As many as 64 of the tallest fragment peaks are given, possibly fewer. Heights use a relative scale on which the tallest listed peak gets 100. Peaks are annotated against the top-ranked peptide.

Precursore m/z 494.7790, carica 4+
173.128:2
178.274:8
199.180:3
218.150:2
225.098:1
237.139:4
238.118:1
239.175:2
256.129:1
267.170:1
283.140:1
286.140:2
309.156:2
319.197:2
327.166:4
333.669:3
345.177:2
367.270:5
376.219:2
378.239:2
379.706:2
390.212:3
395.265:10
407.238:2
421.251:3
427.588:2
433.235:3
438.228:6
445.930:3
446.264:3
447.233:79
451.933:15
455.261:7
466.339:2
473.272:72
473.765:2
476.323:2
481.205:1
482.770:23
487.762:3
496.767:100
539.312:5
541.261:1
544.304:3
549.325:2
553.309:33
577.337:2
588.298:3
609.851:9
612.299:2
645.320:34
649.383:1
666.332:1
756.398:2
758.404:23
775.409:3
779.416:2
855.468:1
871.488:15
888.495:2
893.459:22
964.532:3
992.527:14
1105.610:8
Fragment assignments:
218.15	y2 +AK
319.20	y3 +T
376.22	y4 +G
473.27	y5 +P
237.14	y5²⁺
588.30	y6 +D
645.32	y7 +G
758.40	y8 +L
379.71	y8²⁺
871.49	y9 +L
225.10	b2 +HS
666.33	b6
333.67	b6²⁺
779.42	b7 +I
390.21	b7²⁺
893.46	b8 +N
447.23	b8²⁺
992.53	b9 +V
496.77	b9²⁺
1105.61	b10 +L
553.31	b10²⁺
609.85	b11²⁺ +L
455.26	y5-H2O
286.14	y6-NH3²⁺
438.23	b8-H2O²⁺
487.76	b9-H2O²⁺
544.30	b10-H2O²⁺
964.53	a9
238.12	internal PGT-H2O
256.13	internal PGT
327.17	internal PGTA
Match: HSIRGDINVLLLGDPGTAK
Match probability: 99%
Formula: C86H146N26O27 | Precursor error: +0.9 ppm | Bond coverage: 13 of 18 | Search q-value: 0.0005 | Protein: DNA replication licensing factor MCM2 (MCM2, P29469) | Location: 531-549 | Order not shown by the fragments: H1-S2, I3-D6, A18-K19

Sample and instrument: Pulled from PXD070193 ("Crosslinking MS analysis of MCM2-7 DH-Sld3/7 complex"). Sample species: Saccharomyces cerevisiae. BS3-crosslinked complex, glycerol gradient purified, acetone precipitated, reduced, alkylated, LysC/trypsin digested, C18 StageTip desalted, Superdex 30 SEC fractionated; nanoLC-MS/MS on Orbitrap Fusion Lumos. Proteins were cut into peptides with trypsin. The instrument in this experiment was Orbitrap Fusion Lumos.